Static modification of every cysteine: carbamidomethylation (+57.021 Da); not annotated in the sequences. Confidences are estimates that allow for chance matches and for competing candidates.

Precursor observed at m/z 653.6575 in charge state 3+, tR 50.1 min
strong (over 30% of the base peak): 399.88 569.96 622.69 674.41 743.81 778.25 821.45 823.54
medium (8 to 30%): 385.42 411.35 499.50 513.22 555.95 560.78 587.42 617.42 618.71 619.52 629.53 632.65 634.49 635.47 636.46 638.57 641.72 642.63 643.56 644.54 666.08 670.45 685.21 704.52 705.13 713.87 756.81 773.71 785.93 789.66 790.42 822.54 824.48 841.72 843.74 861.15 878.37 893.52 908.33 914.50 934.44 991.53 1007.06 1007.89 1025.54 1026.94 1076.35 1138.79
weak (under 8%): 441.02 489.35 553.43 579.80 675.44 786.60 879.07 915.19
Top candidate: SGEDYFRGLLFGQGEVGK
Est. probability: 0.99
Other possibilities: none found
PTMs: none
Calculated mass: 1957.9534 Da
Mass error: -1.4 ppm
Bond coverage: 10 of 17
Source protein: Sporulation delaying protein C (sdpC, O34344)
Location: 39-56
Taxon: Bacillus subtilis
Specificity: one end was not made by the enzyme
Fragment assignments: 411.35 (y8++), 489.35 (y5), 513.22 (b9++), 569.96 (b10++), 617.42 (y6), 634.49 (b11-H2O++), 643.56 (b11++), 674.41 (y7), 675.44 (y7 isotope), 704.52 (y13++), 785.93 (y14++), 821.45 (y8), 822.54 (y8 isotope), 843.74 (y15++), 878.37 (b16++), 908.33 (y16++), 934.44 (y9), 1025.54 (b9)

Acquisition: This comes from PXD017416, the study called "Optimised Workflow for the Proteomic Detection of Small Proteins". organism=Bacillus subtilis subsp. subtilis str. 168. Conditions of this sample: strain: 168 trp+; material: cells (intracellular proteins); extract: Lys-C digest; method: LTQ Orbitrap Elite, CID. Method used for fragmentation: CID. Expect fragment mass errors of up to 0.5 m/z.